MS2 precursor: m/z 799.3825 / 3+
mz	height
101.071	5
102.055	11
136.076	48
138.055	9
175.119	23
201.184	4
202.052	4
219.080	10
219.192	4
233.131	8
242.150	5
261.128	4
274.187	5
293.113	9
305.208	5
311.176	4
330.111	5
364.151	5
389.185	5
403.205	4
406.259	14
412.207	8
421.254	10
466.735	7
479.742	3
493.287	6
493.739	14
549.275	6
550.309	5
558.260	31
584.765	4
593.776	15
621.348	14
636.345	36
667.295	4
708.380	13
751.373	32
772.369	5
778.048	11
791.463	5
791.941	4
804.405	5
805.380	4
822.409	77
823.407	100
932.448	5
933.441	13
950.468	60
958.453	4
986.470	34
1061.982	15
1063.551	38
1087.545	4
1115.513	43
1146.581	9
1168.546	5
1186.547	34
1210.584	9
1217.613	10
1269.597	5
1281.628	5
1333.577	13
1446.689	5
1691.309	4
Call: [iTRAQ8plex]-TSGASDYEAM[Oxidation]LQADSQFVR
Conf.: secure
Theoretical neutral mass: 2395.1269 Da | Precursor mass error: -0.5 ppm | Bonds covered: 17 of 18 | Species: Phaeodactylum tricornutum
Fragment matches: 101.07 (immonium Q), 102.06 (immonium E), 136.08 (immonium Y), 175.12 (y1), 219.08 (internal AM[Oxidation]), 233.13 (internal M[Oxidation]L-CO), 242.15 (internal LQ), 261.13 (internal M[Oxidation]L), 274.19 (y2), 293.11 (internal YE), 364.15 (internal YEA), 389.19 (internal M[Oxidation]LQ), 406.26 (b1), 421.25 (y3), 466.74 (y8-H2O^2+), 493.29 (b2), 550.31 (b3), 621.35 (b4), 636.35 (y5), 708.38 (b5), 751.37 (y6), 778.05 (precursor-CH4SO^3+), 804.41 (y7-H2O), 805.38 (y7-NH3), 822.41 (y7), 823.41 (b6), 932.45 (y8-H2O), 933.44 (y8-NH3), 950.47 (y8), 986.47 (b7), 1063.55 (y9), 1115.51 (b8), 1146.58 (y10-CH4SO), 1168.55 (b9-H2O), 1186.55 (b9), 1210.58 (y10), 1281.63 (y11), 1333.58 (b10)

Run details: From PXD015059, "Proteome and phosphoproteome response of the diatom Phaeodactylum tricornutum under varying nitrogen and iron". organism=Phaeodactylum tricornutum. The sample: material: cells. The protease here was trypsin. Tandem mass spectra were obtained on LTQ Orbitrap Velos.